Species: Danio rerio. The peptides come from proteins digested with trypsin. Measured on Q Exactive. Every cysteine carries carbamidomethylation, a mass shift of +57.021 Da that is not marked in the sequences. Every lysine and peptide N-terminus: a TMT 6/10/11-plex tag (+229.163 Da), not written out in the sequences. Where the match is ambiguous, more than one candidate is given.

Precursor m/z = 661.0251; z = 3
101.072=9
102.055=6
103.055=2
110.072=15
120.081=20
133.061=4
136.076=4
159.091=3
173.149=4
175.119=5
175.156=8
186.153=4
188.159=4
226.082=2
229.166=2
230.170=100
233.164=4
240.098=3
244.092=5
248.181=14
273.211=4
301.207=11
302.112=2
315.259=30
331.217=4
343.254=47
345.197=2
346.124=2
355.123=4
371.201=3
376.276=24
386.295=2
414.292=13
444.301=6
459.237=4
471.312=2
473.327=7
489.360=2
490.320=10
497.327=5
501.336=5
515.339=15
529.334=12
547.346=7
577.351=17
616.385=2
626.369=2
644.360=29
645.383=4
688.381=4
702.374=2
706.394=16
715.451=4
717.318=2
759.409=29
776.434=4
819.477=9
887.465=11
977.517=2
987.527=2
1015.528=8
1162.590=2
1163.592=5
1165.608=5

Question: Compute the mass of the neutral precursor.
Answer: 1980.053 Da, the result of (m/z minus 1.00728) times 3.

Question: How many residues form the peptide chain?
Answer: Residues: 13.

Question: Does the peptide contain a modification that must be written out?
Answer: No, none to report.

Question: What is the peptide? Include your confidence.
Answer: ALTEDQQFIESNK (99%)

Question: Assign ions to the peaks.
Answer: 101.072 is Imm-Q; 102.055 is Imm-E; 120.081 is Imm-F; 230.170 is whole tag; 273.211 is a1; 301.207 is b1; 346.124 is internal-TED; 376.276 is y1; 386.295 is a2; 414.292 is b2; 490.320 is y2; 497.327 is b3-H2O; 515.339 is b3; 577.351 is y3; 626.369 is b4-H2O; 688.381 is y4-H2O; 706.394 is y4; 759.409 is b5; 819.477 is y5; 887.465 is b6; 987.527 is a7; 1015.528 is b7; 1162.590 is b8

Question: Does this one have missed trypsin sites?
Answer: No missed sites.